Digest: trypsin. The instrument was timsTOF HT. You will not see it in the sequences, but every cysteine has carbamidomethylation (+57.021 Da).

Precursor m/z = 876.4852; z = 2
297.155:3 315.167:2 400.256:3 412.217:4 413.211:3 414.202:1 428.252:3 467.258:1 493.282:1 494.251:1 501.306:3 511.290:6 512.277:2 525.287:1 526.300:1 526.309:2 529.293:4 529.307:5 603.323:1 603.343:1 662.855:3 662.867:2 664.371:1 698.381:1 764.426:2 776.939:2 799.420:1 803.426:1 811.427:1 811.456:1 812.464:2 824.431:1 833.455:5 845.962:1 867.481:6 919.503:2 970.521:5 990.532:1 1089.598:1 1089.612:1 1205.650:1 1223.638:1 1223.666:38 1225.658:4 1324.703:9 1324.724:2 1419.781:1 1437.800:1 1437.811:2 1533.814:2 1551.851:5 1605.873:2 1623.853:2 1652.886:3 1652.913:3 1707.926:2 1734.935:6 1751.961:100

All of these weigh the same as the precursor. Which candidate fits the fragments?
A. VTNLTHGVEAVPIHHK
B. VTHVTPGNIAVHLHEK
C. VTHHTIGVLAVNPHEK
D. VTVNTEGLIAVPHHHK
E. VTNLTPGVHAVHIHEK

Answer: E, VTNLTPGVHAVHIHEK.

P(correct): 99%
Annotation: y(3) = 413.211; y(4) = 526.300; y(7) = 833.455; y(8) = 970.521; y(11) = 1223.666; y(12) = 1324.703; y(12)++ = 662.855; y(13) = 1437.800; y(14) = 1551.851; y(15) = 1652.886; b(3) = 315.167; b(4) = 428.252; b(5) = 529.293; b(9) = 919.503; b(10) = 990.532; b(11) = 1089.612; b(15) = 1605.873; b(15)++ = 803.426; y(11)-H2O = 1205.650; y(11)-H2O++ = 603.323; y(13)-H2O = 1419.781; y(14)-H2O = 1533.814; b(3)-H2O = 297.155; b(5)-H2O = 511.290; b(5)-NH3 = 512.277; b(8)-H2O = 764.426; a(4) = 400.256; a(5) = 501.306; parent-H2O++ = 867.481; parent = 1751.961